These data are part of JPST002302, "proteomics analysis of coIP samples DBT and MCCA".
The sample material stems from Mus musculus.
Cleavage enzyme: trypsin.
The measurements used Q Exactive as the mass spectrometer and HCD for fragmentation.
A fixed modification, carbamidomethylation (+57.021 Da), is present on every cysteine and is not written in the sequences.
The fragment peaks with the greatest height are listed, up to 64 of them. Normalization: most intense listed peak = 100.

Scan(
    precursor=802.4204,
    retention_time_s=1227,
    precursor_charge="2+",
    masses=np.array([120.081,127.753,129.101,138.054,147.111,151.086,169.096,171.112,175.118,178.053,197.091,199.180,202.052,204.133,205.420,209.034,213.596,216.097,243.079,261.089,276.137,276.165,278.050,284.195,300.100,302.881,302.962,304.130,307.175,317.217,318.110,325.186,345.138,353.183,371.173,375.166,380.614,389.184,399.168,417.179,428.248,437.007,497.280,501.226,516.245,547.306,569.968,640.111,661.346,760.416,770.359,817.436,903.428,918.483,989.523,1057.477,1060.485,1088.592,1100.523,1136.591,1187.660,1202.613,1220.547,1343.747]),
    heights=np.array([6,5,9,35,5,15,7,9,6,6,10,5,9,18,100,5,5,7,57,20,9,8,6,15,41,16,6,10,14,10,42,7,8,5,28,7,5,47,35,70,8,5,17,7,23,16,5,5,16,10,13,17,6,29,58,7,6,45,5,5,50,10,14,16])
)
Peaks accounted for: 129.10 y1-H2O; 147.11 y1; 171.11 internal VA; 197.09 b2-CH4SO; 204.13 y2; 216.10 internal NT; 243.08 b2-H2O; 261.09 b2; 300.10 b3-H2O; 304.13 internal M(+15.99)GV; 317.22 y3; 318.11 b3; 345.14 internal NTE; 353.18 b4-CH4SO; 389.18 a4; 399.17 b4-H2O; 417.18 b4; 428.25 y4-H2O; 516.25 b5; 547.31 y5; 661.35 y6; 760.42 y7; 817.44 y8; 918.48 y9; 989.52 y10; 1088.59 y11; 1187.66 y12; 1343.75 y14
ID: (+42.01)-AM(+15.99)GVVVATGVNTEIGK
Probability: 0.85
Lower-ranked matches: n/a
Mods: acetylation on the N-terminus and oxidation on M2
Elemental formula: C68H118N18O24S
Monoisotopic mass: 1602.8287 Da
Bond coverage: 13 of 15
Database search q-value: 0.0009
From protein: Sarcoplasmic/endoplasmic reticulum calcium ATPase 2 (Atp2a2, O55143)
Species: Mus musculus